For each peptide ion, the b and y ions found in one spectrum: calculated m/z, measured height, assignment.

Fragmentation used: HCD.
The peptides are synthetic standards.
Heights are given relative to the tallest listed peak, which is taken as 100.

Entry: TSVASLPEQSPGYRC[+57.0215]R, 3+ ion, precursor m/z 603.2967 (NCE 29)
625.291(100) y(10)(2+)
760.867(97) y(13)(2+)
725.349(69) y(12)(2+)
810.402(39) y(14)(2+)
681.833(18) y(11)(2+)
189.087(11) b(2)
512.243(7) y(8)(2+)
288.155(6) b(3)
853.918(6) y(15)(2+)
359.193(3) b(4)
175.119(1) y(1)
404.698(1) y(6)(2+)
448.214(1) y(7)(2+)
576.764(1) y(9)(2+)

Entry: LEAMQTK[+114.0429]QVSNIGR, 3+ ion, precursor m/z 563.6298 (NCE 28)
546.299(100) y(5)
723.878(79) y(12)(2+)
243.134(73) b(2)
645.368(51) y(6)
773.426(45) y(7)
314.171(29) b(3)
688.359(26) y(11)(2+)
558.810(24) y(9)(2+)
788.399(24) y(13)(2+)
459.267(22) y(4)
232.140(21) y(2)
622.839(16) y(10)(2+)
508.286(13) y(8)(2+)
1116.612(13) y(9)
345.224(10) y(3)
1015.564(10) y(8)
674.318(9) b(6)
573.270(5) b(5)
175.119(4) y(1)
445.212(4) b(4)
522.761(4) b(8)(2+)
572.295(3) b(9)(2+)
916.456(3) b(7)
1044.514(3) b(8)
1244.671(3) y(10)
323.188(2) y(6)(2+)
458.731(2) b(7)(2+)
273.653(1) y(5)(2+)
387.217(1) y(7)(2+)

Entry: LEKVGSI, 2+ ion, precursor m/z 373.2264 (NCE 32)
632.361(100) y(6)
503.319(95) y(5)
614.351(46) b(6)
132.102(41) y(1)
219.134(30) y(2)
375.224(24) y(4)
243.134(17) b(2)
276.155(14) y(3)
470.297(8) b(4)
371.229(4) b(3)

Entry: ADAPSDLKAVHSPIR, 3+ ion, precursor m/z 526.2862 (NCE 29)
660.375(100) y(12)(2+)
611.849(37) y(11)(2+)
187.071(33) b(2)
695.894(31) y(13)(2+)
472.288(17) y(4)
779.452(15) y(7)
510.819(14) y(9)(2+)
609.347(14) y(5)
753.407(13) y(14)(2+)
175.119(12) y(1)
385.256(9) y(3)
568.333(9) y(10)(2+)
258.108(8) b(3)
708.415(8) y(6)
305.177(5) y(5)(2+)
907.547(5) y(8)
454.277(4) y(8)(2+)
390.230(2) y(7)(2+)
645.328(2) b(13)(2+)

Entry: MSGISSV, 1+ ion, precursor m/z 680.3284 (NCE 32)
276.101(100) b(3)
219.080(42) b(2)
389.185(20) b(4)
292.150(18) y(3)
205.118(14) y(2)
476.217(10) b(5)
118.086(3) y(1)
563.249(3) b(6)
405.234(2) y(4)
462.256(1) y(5)

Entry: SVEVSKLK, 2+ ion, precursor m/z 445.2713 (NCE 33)
703.435(100) y(6)
187.108(49) b(2)
574.392(38) y(5)
475.324(36) y(4)
147.113(16) y(1)
260.197(16) y(2)
316.150(16) b(3)
388.292(9) y(3)

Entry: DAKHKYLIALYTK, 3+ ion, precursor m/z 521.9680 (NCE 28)
485.279(100) b(8)(2+)
595.345(95) y(5)
428.737(94) b(7)(2+)
708.429(64) y(6)
372.195(50) b(6)(2+)
625.369(38) y(10)(2+)
524.308(34) y(4)
520.798(33) b(9)(2+)
821.513(29) y(7)
290.664(27) b(5)(2+)
577.340(24) b(10)(2+)
411.224(22) y(3)
248.160(21) y(2)
147.113(20) y(1)
689.416(17) y(11)(2+)
658.872(16) b(11)(2+)
580.320(13) b(5)
556.839(12) y(9)(2+)
984.576(12) y(8)
187.071(7) b(2)
452.225(7) b(4)
743.383(7) b(6)
856.468(6) b(7)
354.718(5) y(6)(2+)
315.166(3) b(3)
298.176(2) y(5)(2+)
492.792(2) y(8)(2+)
724.935(2) y(12)(2+)
969.552(2) b(8)
1153.673(1) b(10)

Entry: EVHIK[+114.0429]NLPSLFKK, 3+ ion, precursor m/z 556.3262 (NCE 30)
719.445(100) y(6)
360.226(35) y(6)(2+)
622.392(21) y(5)
366.177(15) b(3)
719.930(14) y(11)(2+)
147.113(10) y(1)
835.442(9) b(6)
275.208(8) y(2)
422.276(8) y(3)
948.526(8) b(7)
474.767(7) b(7)(2+)
479.261(6) b(4)
535.360(6) y(4)
416.768(4) y(7)(2+)
418.225(4) b(6)(2+)
229.118(3) b(2)
594.859(3) y(9)(2+)
832.529(3) y(7)
946.572(3) y(8)
651.401(2) y(10)(2+)
523.293(1) b(8)(2+)
769.464(1) y(12)(2+)

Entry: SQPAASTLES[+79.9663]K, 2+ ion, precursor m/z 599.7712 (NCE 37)
216.098(100) b(2)
983.445(27) y(9)
147.113(26) y(1)
815.355(16) y(7)
744.318(12) y(6)
313.151(10) b(3)
314.111(7) y(2)
1111.503(7) y(10)
556.238(6) y(4)

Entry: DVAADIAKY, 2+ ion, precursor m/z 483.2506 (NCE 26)
751.398(100) y(7)
215.103(47) b(2)
680.361(27) y(6)
609.324(17) y(5)
286.140(16) b(3)
310.176(12) y(2)
182.081(8) y(1)
381.213(8) y(3)
494.297(6) y(4)
357.177(4) b(4)
472.204(3) b(5)
585.288(3) b(6)
376.203(2) y(7)(2+)
656.325(2) b(7)

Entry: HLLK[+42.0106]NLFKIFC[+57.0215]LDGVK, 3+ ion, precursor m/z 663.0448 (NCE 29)
838.413(100) y(7)
868.992(100) y(14)(2+)
251.150(99) b(2)
951.497(83) y(8)
908.535(82) b(7)
303.203(70) y(3)
761.467(64) b(6)
648.383(49) b(5)
925.534(48) y(15)(2+)
1079.592(41) y(9)
147.113(39) y(1)
324.695(31) b(5)(2+)
691.344(30) y(6)
842.966(27) b(13)(2+)
575.361(24) b(9)(2+)
1226.660(21) y(10)
540.299(20) y(9)(2+)
381.237(11) b(6)(2+)
613.834(9) y(10)(2+)
648.895(8) b(10)(2+)
812.450(7) y(13)(2+)